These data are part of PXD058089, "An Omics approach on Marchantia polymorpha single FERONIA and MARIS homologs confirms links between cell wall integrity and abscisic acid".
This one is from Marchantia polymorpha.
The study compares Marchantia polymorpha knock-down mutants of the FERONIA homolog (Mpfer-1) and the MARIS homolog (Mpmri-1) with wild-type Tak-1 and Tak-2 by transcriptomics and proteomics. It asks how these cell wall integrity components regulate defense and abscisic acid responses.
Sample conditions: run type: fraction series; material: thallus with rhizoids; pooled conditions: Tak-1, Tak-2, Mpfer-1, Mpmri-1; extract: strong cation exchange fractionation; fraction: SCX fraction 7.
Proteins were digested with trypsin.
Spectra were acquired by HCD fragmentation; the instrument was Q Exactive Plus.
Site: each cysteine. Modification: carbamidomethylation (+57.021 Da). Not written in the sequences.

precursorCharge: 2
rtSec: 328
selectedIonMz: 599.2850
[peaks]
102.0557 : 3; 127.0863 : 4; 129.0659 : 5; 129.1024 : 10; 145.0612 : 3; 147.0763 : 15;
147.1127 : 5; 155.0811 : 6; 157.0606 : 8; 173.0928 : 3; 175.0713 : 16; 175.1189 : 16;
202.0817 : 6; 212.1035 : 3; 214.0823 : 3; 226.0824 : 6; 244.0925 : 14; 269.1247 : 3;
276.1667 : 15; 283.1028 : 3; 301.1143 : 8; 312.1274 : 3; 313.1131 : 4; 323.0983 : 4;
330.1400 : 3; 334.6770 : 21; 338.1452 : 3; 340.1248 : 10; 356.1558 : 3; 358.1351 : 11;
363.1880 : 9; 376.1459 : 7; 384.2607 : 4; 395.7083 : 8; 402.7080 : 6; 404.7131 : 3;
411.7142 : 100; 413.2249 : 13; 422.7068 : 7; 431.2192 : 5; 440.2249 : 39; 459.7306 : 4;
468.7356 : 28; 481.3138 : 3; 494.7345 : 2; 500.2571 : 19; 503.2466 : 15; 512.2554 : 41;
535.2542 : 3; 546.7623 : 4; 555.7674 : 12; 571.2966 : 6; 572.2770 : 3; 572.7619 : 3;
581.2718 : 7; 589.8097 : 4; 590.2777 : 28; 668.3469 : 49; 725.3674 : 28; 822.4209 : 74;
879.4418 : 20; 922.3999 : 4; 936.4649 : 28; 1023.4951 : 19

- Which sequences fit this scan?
  1) SSSGGPGPASHTR - 0.99

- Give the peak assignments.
  int(GP-CO) = 127.0863, int(SG) = 145.0612, a2 = 147.0763, int(GP) = 155.0811, b2-H2O = 157.0606, b2 = 175.0713, y1 = 175.1189, int(SGG) = 202.0817, int(GGP) = 212.1035, b3-H2O = 244.0925, int(GGPG) = 269.1247, y2 = 276.1667, b4-H2O = 301.1143, y6 2+ = 334.6770, b5-H2O = 358.1351, y7 2+ = 363.1880, b5 = 376.1459, y8-H2O 2+ = 402.7080, y8 2+ = 411.7142, y3 = 413.2249, y9-H2O 2+ = 431.2192, y9 2+ = 440.2249, y10-H2O 2+ = 459.7306, y10 2+ = 468.7356, y4 = 500.2571, y11-H2O 2+ = 503.2466, y11 2+ = 512.2554, y12-H2O 2+ = 546.7623, y12 2+ = 555.7674, y5 = 571.2966, prec-H2O 2+ = 590.2777, y6 = 668.3469, y7 = 725.3674, y8 = 822.4209, y9 = 879.4418, b11 = 922.3999, y10 = 936.4649, y11 = 1023.4951

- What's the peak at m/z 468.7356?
  m/z 468.7356 is assigned as y10 2+, that is, the last 10 residues (GGPGPASHTR), charge 2+.

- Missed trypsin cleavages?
  Missed sites: 0.

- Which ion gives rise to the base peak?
  m/z 411.7142 is labelled y8 2+, which refers to the last 8 residues (PGPASHTR), charge 2+.

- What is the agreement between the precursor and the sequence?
  A theoretical m/z of 599.2840 puts the error at +1.7 ppm.